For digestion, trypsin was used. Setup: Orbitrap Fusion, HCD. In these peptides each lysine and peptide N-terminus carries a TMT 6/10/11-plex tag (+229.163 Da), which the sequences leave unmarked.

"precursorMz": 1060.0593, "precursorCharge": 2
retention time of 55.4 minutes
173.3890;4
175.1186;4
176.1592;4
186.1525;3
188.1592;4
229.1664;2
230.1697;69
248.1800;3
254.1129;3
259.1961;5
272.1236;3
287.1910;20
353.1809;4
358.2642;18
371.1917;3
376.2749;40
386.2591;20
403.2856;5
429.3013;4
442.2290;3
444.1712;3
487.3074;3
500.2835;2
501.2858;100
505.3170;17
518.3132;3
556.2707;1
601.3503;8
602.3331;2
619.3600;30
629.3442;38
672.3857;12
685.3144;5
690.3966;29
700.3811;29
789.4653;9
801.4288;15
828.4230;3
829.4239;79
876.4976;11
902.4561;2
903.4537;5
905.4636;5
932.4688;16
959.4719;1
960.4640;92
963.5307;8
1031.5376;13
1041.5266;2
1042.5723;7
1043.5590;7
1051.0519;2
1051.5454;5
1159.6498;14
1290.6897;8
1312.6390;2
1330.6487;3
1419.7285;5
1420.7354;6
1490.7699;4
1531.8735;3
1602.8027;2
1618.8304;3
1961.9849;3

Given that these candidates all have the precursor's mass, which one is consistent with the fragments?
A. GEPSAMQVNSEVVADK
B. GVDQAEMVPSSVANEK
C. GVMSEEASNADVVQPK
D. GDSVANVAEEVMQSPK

The answer is B, GVDQAEMVPSSVANEK. Matched b and y ions: 2 for A, 20 for B, 5 for C and 2 for D.

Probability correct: 99%
Interpreted peaks:
  230.1697 tag ion
  254.1129 internal-PSS-18
  259.1961 a1
  272.1236 internal-PSS
  287.1910 b1
  358.2642 a2
  371.1917 internal-VPSS
  376.2749 y1
  386.2591 b2
  442.2290 internal-PSSVA
  444.1712 internal-DQAE
  487.3074 y2-18
  501.2858 b3
  505.3170 y2
  556.2707 internal-PSSVAN
  601.3503 y3-18
  602.3331 y3-17
  619.3600 y3
  629.3442 b4
  672.3857 y4-18
  690.3966 y4
  700.3811 b5
  789.4653 y5
  801.4288 a6
  829.4239 b6
  876.4976 y6
  932.4688 a7
  960.4640 b7
  963.5307 y7
  1041.5266 b8-18
  1042.5723 y8-18
  1043.5590 y8-17
  1051.0519 parent-18(2+)
  1051.5454 parent-17(2+)
  1159.6498 y9
  1290.6897 y10
  1312.6390 b11-18
  1330.6487 b11
  1419.7285 y11
  1420.7354 y11+i
  1490.7699 y12
  1618.8304 y13